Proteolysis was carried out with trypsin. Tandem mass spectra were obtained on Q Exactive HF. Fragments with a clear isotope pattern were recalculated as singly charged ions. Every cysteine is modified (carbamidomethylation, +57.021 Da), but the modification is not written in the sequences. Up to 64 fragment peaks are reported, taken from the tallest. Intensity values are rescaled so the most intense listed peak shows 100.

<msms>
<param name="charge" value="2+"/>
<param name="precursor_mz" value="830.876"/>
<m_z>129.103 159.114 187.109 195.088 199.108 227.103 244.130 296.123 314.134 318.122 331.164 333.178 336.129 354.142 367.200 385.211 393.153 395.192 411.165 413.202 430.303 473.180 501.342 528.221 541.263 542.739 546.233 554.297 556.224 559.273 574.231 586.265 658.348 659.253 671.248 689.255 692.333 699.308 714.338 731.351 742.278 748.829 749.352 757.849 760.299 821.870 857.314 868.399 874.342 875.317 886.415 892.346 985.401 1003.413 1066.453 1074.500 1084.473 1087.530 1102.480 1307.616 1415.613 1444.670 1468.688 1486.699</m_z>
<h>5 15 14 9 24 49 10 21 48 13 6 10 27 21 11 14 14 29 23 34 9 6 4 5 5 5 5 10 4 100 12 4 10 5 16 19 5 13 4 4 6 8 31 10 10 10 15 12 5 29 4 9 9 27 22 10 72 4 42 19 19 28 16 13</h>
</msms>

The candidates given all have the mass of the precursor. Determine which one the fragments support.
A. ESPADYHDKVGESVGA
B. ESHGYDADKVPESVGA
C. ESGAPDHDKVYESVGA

B, ESHGYDADKVPESVGA. Matched fragment ions of the b and y series: 5 for A, 16 for B and 4 for C.

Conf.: 0.99
Fragment ions:
559.273,y6
1084.473,b10-H2O
227.103,int(PE)
314.134,int(PES)
1102.480,b10
413.202,int(VPES)
875.317,b8
1444.670,y14
1003.413,b9
336.129,b3-H2O
199.108,int(PE-CO)
411.165,b4
296.123,int(PES-H2O)
354.142,b3
689.255,b6
1415.613,b13
1307.616,y13
671.248,b6-H2O
159.114,int(SV-CO)
857.314,b8-H2O
385.211,y8-NH3++
393.153,b4-H2O
187.109,int(SV)
699.308,b13-H2O++
574.231,b5
757.849,b14++
821.870,p-H2O++
333.178,y4
658.348,y7
760.299,b7
244.130,int(DK)
195.088,int(HG)
985.401,b9-H2O
748.829,b14-H2O++
473.180,int(HGYD)
742.278,b7-H2O
546.233,a5
541.263,y6-H2O
542.739,b10-H2O++
556.224,b5-H2O
714.338,y14-NH3++
1087.530,y11